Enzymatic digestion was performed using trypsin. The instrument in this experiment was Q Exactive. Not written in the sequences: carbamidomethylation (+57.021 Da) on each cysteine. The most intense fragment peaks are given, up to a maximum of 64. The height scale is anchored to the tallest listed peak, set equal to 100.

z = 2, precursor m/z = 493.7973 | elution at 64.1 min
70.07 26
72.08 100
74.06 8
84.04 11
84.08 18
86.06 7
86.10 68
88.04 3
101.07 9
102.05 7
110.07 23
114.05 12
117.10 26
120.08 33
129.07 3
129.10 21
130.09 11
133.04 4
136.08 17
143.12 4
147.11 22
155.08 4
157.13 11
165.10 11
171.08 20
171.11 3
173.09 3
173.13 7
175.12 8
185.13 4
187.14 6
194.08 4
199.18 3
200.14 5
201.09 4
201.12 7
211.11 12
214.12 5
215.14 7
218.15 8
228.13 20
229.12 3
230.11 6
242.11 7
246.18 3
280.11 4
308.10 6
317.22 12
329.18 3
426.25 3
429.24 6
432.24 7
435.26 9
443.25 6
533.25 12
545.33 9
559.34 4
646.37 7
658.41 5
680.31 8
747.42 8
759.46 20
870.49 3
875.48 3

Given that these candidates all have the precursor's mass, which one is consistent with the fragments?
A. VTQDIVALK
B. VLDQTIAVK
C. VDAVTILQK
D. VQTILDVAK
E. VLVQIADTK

(D)

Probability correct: 99%
Ions assigned:
72.08 imm V
74.06 imm T
84.04 imm Q-NH3
84.08 imm K-NH3
86.10 imm L/I
88.04 imm D
101.07 imm Q
129.10 y1-H2O
130.09 y1-NH3
143.12 int VA-CO
147.11 y1
171.11 int VA
187.14 int TI-CO
200.14 a2
201.12 y2-NH3
211.11 b2-NH3
215.14 int TI
218.15 y2
228.13 b2
229.12 int LD
230.11 int QT
317.22 y3
329.18 b3
432.24 y4
435.26 y8-H2O^2
443.25 int TILD
545.33 y5
658.41 y6
759.46 y7
870.49 y8-NH3